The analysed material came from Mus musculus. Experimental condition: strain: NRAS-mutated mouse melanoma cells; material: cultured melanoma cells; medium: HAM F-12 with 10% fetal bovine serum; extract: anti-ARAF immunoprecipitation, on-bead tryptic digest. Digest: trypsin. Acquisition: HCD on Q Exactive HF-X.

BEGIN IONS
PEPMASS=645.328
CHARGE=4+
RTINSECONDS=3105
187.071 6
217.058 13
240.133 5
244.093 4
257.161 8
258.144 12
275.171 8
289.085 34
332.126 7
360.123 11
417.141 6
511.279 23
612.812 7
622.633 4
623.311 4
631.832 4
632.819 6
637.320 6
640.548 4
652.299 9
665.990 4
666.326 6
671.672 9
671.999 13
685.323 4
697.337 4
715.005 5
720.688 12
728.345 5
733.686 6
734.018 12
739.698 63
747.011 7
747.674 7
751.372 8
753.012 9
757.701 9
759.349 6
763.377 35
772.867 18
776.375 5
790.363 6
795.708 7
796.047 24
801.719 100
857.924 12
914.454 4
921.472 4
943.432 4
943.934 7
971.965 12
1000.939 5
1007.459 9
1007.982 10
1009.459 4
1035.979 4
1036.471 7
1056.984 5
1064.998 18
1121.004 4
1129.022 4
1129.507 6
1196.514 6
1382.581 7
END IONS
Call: HSLGQEVIGIGGSQDESEVPVRER
Assignment confidence: 60%
Identified fragments: 772.867 -> y14 2+, 857.924 -> y16 2+, 652.299 -> b6, 751.372 -> b7, 914.454 -> y17 2+, 921.472 -> b9